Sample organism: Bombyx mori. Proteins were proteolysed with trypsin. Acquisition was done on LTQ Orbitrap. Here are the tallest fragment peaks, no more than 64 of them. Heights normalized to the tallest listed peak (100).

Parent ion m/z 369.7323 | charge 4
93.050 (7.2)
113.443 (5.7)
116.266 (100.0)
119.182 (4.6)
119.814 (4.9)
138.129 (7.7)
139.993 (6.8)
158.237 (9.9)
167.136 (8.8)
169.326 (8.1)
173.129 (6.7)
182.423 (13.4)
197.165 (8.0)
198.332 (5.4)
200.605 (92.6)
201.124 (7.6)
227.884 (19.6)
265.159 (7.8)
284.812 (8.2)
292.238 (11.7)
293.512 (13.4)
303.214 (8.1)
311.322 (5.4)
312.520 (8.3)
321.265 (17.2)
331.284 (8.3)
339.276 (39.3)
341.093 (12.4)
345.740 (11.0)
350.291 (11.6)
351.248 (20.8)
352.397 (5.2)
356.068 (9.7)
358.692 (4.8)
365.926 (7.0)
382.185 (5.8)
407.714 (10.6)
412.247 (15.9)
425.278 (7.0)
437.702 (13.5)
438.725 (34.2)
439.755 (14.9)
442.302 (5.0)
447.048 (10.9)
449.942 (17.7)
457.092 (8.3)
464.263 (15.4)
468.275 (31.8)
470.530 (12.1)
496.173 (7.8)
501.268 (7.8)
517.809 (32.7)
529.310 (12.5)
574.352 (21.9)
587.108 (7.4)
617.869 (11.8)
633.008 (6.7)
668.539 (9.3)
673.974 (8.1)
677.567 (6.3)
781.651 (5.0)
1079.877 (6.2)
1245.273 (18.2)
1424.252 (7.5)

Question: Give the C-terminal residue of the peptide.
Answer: The residue is arginine (R).

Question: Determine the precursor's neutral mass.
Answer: With 1.00728 as the proton mass, (m/z − 1.00728) × 4 = 1474.900 Da.

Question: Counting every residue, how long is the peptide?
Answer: A total of 13 residues.

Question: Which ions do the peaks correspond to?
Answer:
265.159 → y4²⁺
293.512 → y7³⁺
303.214 → y2
312.520 → y8³⁺
412.247 → y11³⁺
425.278 → b4-NH3
442.302 → b4
449.942 → y12³⁺
468.275 → y8²⁺
517.809 → y9²⁺
529.310 → y4
574.352 → y10²⁺
617.869 → y11²⁺

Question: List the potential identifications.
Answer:
  KLSIVGHLVPEKR (prob. 0.99)

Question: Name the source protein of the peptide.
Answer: Apolipophorins (A0A8R2AHC4), residues 2334 to 2346; it is shared, with other genes numbering 2.

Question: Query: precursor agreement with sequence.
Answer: Calculation gives m/z 369.7319, hence an error of +1.2 ppm.

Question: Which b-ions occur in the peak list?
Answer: b4.

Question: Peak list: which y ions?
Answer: y2, y4, y7, y8, y9, y10, y11 and y12.